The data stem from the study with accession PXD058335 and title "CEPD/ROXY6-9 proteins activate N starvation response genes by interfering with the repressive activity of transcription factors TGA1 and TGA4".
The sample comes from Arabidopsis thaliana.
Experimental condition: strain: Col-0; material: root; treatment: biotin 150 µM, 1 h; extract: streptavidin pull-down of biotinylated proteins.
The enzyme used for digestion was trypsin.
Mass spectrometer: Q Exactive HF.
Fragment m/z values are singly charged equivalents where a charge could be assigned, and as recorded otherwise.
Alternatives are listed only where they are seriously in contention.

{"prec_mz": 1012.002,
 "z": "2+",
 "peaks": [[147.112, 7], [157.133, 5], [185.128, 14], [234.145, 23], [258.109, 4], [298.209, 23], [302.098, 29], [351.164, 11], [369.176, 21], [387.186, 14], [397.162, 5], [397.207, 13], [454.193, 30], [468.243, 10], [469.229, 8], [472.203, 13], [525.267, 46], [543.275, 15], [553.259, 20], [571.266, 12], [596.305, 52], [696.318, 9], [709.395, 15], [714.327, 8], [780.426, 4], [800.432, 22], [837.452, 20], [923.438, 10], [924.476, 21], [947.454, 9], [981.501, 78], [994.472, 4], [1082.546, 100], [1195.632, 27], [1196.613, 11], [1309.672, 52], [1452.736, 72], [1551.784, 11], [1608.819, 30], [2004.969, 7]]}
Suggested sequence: EDGIGVE[+14.0157]NLTGSGAIAGAYSK
Conf.: high
Modified residues: methylation on E7 | Elemental formula: C86H139N23O33 | Calculated mass: 2021.9906 Da | Observed mass: 2021.989 Da | Residues whose order the peaks leave open: E1-G3
Explained peaks: 147.112 (y1+), 234.145 (y2+), 397.207 (y3+), 468.243 (y4+), 525.267 (y5+), 596.305 (y6+), 709.395 (y7+), 780.426 (y8+), 837.452 (y9+), 924.476 (y10+), 981.501 (y11+), 1082.546 (y12+), 1195.632 (y13+), 1309.672 (y14+), 1452.736 (y15+), 1551.784 (y16+), 1608.819 (y17+), 302.098 (b3+), 472.203 (b5+), 571.266 (b6+), 714.327 (b7+), 454.193 (b5-H2O+), 553.259 (b6-H2O+), 696.318 (b7-H2O+), 923.438 (b9-H2O+), 543.275 (a6+), 157.133 (int AI-CO), 185.128 (int AI), 258.109 (int E[+14.0157]N)